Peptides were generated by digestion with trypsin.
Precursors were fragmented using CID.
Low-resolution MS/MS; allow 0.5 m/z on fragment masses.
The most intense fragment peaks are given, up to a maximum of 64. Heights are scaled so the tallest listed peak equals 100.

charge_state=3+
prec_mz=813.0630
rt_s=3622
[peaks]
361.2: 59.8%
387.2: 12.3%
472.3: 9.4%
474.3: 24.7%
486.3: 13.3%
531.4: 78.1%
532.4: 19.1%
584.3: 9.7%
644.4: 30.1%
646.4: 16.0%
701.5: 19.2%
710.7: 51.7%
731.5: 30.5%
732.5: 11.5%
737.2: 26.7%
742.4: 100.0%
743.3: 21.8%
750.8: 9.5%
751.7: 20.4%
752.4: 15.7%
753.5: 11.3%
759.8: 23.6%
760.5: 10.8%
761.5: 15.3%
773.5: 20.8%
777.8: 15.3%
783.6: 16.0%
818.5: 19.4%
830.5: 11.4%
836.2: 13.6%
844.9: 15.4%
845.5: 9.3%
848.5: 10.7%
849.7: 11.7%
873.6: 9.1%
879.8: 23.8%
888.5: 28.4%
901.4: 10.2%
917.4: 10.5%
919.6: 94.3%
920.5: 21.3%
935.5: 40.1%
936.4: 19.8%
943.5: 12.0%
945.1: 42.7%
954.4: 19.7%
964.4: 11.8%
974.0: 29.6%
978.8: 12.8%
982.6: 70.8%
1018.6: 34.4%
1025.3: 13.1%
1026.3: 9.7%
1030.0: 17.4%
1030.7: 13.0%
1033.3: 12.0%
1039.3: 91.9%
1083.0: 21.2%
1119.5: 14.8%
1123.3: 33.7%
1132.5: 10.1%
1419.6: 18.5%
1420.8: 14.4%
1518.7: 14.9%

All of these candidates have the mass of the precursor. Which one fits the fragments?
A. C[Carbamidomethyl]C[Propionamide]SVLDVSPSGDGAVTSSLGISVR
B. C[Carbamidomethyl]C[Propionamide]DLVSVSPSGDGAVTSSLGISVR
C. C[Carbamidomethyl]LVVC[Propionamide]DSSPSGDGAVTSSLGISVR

C

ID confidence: 85%
Interpreted peaks:
- 361.2: y3
- 474.3: y4
- 531.4: y5
- 644.4: y6
- 731.5: y7
- 818.5: y8
- 919.6: y9
- 1018.6: y10
- 752.4: y16++
- 1033.3: y21++
- 472.3: b4
- 848.5: b7
- 935.5: b8
- 1119.5: b10
- 1419.6: b14
- 710.7: b14++
- 1518.7: b15
- 759.8: b15++
- 982.6: b20++
- 1039.3: b21++
- 917.4: b8-H2O
- 701.5: b14-H2O++
- 844.9: b17-H2O++
- 888.5: b18-H2O++
- 945.1: b19-H2O++
- 1030.0: b21-H2O++
- 1123.3: b23-H2O++
- 646.4: b12++ or b5
- 1083.0: b22++ or y22++
- 532.4: y5 isotope
- 732.5: y7 isotope
- 920.5: y9 isotope
- 936.4: b8 isotope